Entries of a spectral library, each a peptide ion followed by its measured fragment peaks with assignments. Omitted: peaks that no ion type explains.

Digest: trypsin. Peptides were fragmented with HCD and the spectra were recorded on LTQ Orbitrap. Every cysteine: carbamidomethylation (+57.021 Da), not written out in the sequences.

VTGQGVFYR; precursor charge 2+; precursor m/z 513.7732
120.081 : 347 (immonium F)
136.076 : 285 (immonium Y)
141.066 : 37 (internal TG-H2O)
158.093 : 45 (y1-NH3)
159.077 : 85 (internal TG)
173.128 : 501 (a2)
175.119 : 319 (y1)
183.113 : 56 (b2-H2O)
186.088 : 71 (internal GQ)
201.123 : 318 (b2)
240.134 : 89 (b3-H2O)
287.138 : 43 (internal TGQ)
321.157 : 36 (y2-NH3)
338.186 : 69 (y2)
468.224 : 40 (y3-NH3)
485.250 : 240 (y3)
584.322 : 80 (y4)
641.341 : 599 (y5)
752.381 : 73 (y6-NH3)
769.402 : 127 (y6)
809.395 : 114 (y7-NH3)
826.420 : 1000 (y7)
909.468 : 46 (y8-H2O)
927.468 : 409 (y8)
Confidence: 99%

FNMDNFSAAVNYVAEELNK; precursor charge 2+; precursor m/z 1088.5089
120.081 : 555 (immonium F)
230.111 : 148 (internal SAA)
261.157 : 227 (y2)
262.119 : 1000 (b2)
349.149 : 159 (internal NFS)
374.239 : 226 (y3)
393.160 : 201 (b3)
503.281 : 374 (y4)
508.185 : 195 (b4)
622.225 : 158 (b5)
632.321 : 300 (y5)
703.365 : 473 (y6)
769.289 : 169 (b6)
802.432 : 275 (y7)
965.487 : 203 (y8)
1079.534 : 452 (y9)
1178.614 : 408 (y10)
1249.639 : 534 (y11)
1320.679 : 300 (y12)
1407.717 : 713 (y13)
1554.763 : 218 (y14)
Confidence: 99%

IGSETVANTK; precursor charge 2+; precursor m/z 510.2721
129.102 : 1000 (y1-H2O)
130.086 : 331 (y1-NH3)
143.117 : 514 (a2)
147.113 : 697 (y1)
171.113 : 647 (b2)
248.162 : 169 (y2)
416.214 : 211 (y4-NH3)
433.239 : 266 (y4)
633.358 : 310 (y6)
762.395 : 136 (y7)
849.424 : 286 (y8)
906.450 : 772 (y9)
Confidence: 99%